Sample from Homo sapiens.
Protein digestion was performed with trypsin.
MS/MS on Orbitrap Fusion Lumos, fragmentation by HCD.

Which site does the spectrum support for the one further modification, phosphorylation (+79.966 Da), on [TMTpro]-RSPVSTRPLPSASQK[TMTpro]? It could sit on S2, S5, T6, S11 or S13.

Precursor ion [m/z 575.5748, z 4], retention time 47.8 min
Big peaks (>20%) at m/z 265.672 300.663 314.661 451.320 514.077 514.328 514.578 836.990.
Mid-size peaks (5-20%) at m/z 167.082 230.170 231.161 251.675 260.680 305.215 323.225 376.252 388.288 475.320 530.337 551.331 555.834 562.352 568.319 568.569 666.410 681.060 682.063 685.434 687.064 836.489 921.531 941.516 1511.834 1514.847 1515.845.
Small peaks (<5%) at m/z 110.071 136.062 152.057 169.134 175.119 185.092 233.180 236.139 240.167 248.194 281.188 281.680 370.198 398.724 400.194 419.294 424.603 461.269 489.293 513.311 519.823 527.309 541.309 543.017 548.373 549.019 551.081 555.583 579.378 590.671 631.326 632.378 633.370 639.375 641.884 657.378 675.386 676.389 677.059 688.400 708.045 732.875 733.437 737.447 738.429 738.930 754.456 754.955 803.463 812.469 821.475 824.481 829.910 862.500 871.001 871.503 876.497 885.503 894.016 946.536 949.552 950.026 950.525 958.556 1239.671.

b(2)++ at 314.661, y(11)++ at 738.429 and y(13)++ at 836.489: consistent with S2, not with S5. It is S2, and not T6, that fits b(2)++ at 314.661, y(11)++ at 738.429 and y(13)++ at 836.489. The ion evidence from b(2)++ at 314.661, y(13)++ at 836.489 and y(6) at 921.531 matches a modified S2 and not a modification on S11. The modification is on S2: [TMTpro]-RS[Phospho]PVSTRPLPSASQK[TMTpro].

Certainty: 99%
Fragment assignments: 451.320 (y(1)) | 579.378 (y(2)) | 666.410 (y(3)) | 737.447 (y(4)) | 824.481 (y(5)) | 921.531 (y(6)) | 461.269 (y(6)++) | 738.429 (y(11)++) | 836.489 (y(13)++) | 231.161 (b(1)++) | 314.661 (b(2)++) | 562.352 (y(2)-NH3) | 281.680 (y(2)-NH3++) | 871.001 (y(14)-H3PO4++) | 530.337 (b(2)-H3PO4) | 265.672 (b(2)-H3PO4++) | 551.081 (precursor-H3PO4++++) | 541.309 (internal PVSTR) | 305.215 (tag ion) | 738.930 (y(11)++ iso1) | 871.503 (y(14)-H3PO4++ iso1)